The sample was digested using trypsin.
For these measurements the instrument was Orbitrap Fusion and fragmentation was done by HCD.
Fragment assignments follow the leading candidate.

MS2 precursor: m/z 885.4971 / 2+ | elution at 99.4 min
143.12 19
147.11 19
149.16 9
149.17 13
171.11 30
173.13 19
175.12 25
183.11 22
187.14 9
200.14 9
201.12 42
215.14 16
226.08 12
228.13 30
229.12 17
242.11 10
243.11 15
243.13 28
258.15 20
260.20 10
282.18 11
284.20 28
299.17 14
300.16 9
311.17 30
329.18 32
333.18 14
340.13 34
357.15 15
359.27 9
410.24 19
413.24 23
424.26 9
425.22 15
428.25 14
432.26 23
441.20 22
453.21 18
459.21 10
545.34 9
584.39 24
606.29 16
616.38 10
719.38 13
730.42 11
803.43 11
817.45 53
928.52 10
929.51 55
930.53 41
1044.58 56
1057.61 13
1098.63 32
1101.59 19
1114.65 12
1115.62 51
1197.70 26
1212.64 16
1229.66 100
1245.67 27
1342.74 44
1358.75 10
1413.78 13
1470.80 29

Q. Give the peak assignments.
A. GI-CO internal 143.12, GI internal 171.11, a2 173.13, y1 175.12, b2-H2O 183.11, IN-CO internal 200.14, b2 201.12, IN internal 228.13, TVG internal 258.15, b3-H2O 282.18, AIN internal 299.17, TVGA internal 329.18, b5-H2O 410.24, b5 428.25, y4 432.26, y5 545.34, y6 616.38, y7 730.42, y8 817.45, y9 930.53, y10 1044.58, y11 1115.62, y12-NH3 1212.64, y12 1229.66, y13 1342.74, y14 1413.78, y15 1470.80

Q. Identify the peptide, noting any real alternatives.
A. VTVGAINANLSNAISGIR
Estimated probability: 99%

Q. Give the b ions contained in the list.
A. b2 and b5.

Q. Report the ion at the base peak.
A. Peak m/z 1229.66 -> y12: the last 12 residues (NANLSNAISGIR), charge 1+.